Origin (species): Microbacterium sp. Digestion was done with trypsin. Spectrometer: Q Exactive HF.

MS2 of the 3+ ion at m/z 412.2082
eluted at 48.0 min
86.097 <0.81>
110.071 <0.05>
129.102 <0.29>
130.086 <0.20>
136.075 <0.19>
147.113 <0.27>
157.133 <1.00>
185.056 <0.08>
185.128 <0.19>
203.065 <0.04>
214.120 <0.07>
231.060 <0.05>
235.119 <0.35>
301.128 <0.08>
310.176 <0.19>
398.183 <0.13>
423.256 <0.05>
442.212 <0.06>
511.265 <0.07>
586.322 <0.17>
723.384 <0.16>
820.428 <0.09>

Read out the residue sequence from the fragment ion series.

Precursor at m/z 412.2082 and 3+, hence neutral mass 1233.603 Da.

Here is the y series, read from the C-terminus and starting from water plus a proton (19.018):
y1 147.113: +128.095 = K
y2 310.176: +163.063 = Y
y3 423.256: +113.080 = L/I
y4 586.322: +163.066 = Y
y5 723.384: +137.062 = H
y6 820.428: +97.044 = P
Spacing between the final y ion and MH+: 414.18 = a gap of unknown composition

Result: [414.18 Da]PHYLYK, incomplete where a mass is shown. L stands for leucine or isoleucine, which have the same mass.

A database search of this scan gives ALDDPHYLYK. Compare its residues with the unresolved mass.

- ALDD: calculated 414.175, observed 414.18
The peptide's calculated mass is 1233.603 Da.

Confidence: 99%
What each peak is: y1 at 147.113 | y2 at 310.176 | y3 at 423.256 | y4 at 586.322 | y5 at 723.384 | y6 at 820.428 | b2 at 185.128 | y1-H2O at 129.102 | y1-NH3 at 130.086 | a2 at 157.133 | DD-CO internal at 203.065 | DD internal at 231.060 | PH internal at 235.119 | HY internal at 301.128 | PHY internal at 398.183 | PHYL internal at 511.265 | immonium L/I at 86.097 | immonium H at 110.071 | immonium Y at 136.075